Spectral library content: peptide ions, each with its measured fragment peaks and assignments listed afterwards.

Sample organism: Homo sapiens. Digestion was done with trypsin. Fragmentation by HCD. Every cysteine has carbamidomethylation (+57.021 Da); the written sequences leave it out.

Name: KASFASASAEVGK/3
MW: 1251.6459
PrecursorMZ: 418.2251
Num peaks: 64
110.072 18
115.087 6
120.081 100 imm F
129.103 54 y1-H2O
130.087 18 y1-NH3
131.082 23 int. AS-CO
136.077 19
147.113 21 y1
149.024 19
155.082 5
158.093 4
159.077 20 int. AS
159.113 6
171.113 4
173.093 12 int. AE-CO
173.129 9
175.120 35
183.113 6 b2-NH3
187.108 5 y2-NH3
201.088 11 int. AE
201.124 4
204.135 42 y2
228.135 15
269.131 13
288.118 11 int. SAE
288.204 10
300.661 5
303.204 40 y3
304.669 6
309.176 5
377.184 5 int. ASFA
387.195 4
388.542 12
412.233 6
414.238 18 y4-H2O
432.246 22 y4
434.242 21 b4
451.987 4
455.744 12
455.997 32
456.248 20
480.494 4
484.506 20
484.754 41
485.007 27
487.270 5 b5-H2O
497.283 19
503.282 25 y5
505.278 30 b5
517.786 6
541.287 4
574.299 23 b6-H2O
575.293 13
590.317 66 y6
592.304 18 b6
603.320 27
617.360 12
630.646 5
643.343 5 y7-H2O
661.356 22 y7
663.350 11 b7
722.436 5
730.367 4 y8-H2O
748.390 11 y8
Probability: 99%

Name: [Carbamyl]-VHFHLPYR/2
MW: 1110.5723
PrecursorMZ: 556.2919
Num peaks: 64
120.081 19 imm F
129.102 16
130.086 7
136.075 19 imm Y
147.112 9
158.092 5 y1-NH3
166.061 17
173.128 10
175.119 29 y1
183.149 8 int. LP-CO
197.128 6
201.123 7
207.112 14
209.140 10
211.144 8 int. LP
220.107 11
235.107 5
237.134 38
244.165 11
249.160 5
251.148 6 int. HL
257.139 20 int. HF-CO
261.123 5 int. PY
263.113 13
280.140 43 b2
285.133 30 int. HF
288.202 9
310.212 5
375.203 5
384.202 14
388.216 5
398.218 11 int. FHL
404.182 6
416.725 10 y6^2+
418.207 16 y3-NH3
427.208 12 b3
435.234 42 y3
472.258 7
485.255 34 y7^2+
531.291 5 y4-NH3
534.789 21
547.780 6 parent-NH3^2+
548.319 35 y4
564.268 6 b4
629.321 6
634.342 5
660.335 6
677.354 6 b5
678.382 5
682.393 12
685.375 96 y5
701.370 7
704.349 9
705.349 9
723.341 8
761.413 5
762.422 6
769.420 7
800.432 11
811.503 7
823.408 5
832.443 100 y6
913.516 5
969.499 5 y7
Probability: 99%

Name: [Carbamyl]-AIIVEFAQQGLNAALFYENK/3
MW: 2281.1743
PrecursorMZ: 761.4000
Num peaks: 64
101.071 10 imm Q
102.055 4 imm E
115.051 6 b1
120.081 27 imm F
129.103 12 y1-H2O
130.086 6 y1-NH3
136.076 9 imm Y
147.113 11 y1
157.134 3 int. AL-CO
185.128 4 int. AL
185.165 7 int. IV-CO
186.087 5 int. QG
191.118 3
199.181 3 int. II-CO
200.103 7 int. AQ
200.139 13 a2
201.123 4 int. VE-CO
213.160 8 int. IV
227.175 4 int. II
228.134 100 b2
229.119 10 int. VE
231.113 7
244.129 4 y2-NH3
244.166 5
249.124 7 int. EF-CO
257.125 8 int. QQ
259.108 3 int. EF-H2O
261.156 19 y2
277.119 4 int. EF
287.135 4
311.137 3 int. FY
313.223 7 a3
330.146 4
341.219 66 b3
342.202 5 int. IVE
347.172 6 int. FAQ
372.189 6 y3-H2O
376.187 6 int. VEF
386.203 3
390.199 10 y3
440.287 25 b4
447.224 4 int. VEFA
467.225 4
475.229 3 int. FAQQ
553.262 25 y4
569.330 13 b5
595.285 4
604.273 3
700.330 30 y5
716.398 5 b6
739.376 5 y13-H2O^2+
787.437 3 b7
813.415 21 y6
873.448 4
884.453 23 y7
955.488 13 y8
1052.511 3 y9-NH3
1058.526 4
1069.533 23 y9
1100.574 4 b10
1182.620 4 y10
1239.638 21 y11
1350.676 6 y12-NH3
1367.698 8 y12
Probability: 99%

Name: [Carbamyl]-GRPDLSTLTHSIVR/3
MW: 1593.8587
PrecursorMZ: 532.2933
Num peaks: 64
120.081 32
129.102 33
130.086 24
136.075 34
143.081 16
147.112 35
166.061 8
175.118 34 y1
187.143 8
204.134 12
209.139 9
219.112 32
235.119 14
237.134 20
239.113 9 int. TH
251.149 9
257.135 15 b2
267.115 22
280.139 22
297.179 12 y5-H2O^2+
306.184 40 y5^2+
310.175 38
356.707 21 y6^2+
376.687 9 b7-H2O^2+
379.207 13
387.270 16 y3
393.221 10
404.209 37
450.242 9
460.753 11
461.249 22
462.820 10
469.213 39 b4
474.302 100 y4
510.285 9
510.785 10
520.287 9
522.343 16
523.285 15
526.289 26 parent-H2O^3+
582.297 22 b5
611.360 78 y5
612.376 17
636.323 16
651.318 23 b6-H2O
669.327 18 b6
670.351 33
685.356 13
694.400 8 y6-H2O
712.407 72 y6
726.351 10
742.380 12 a7
752.365 32 b7-H2O
767.362 26
770.375 54 b7
784.422 15
807.408 18
825.491 15 y7
855.466 13 a8
883.461 24 b8
924.637 9
940.488 10
966.496 14 b9-H2O
984.508 21 b9
Probability: 99%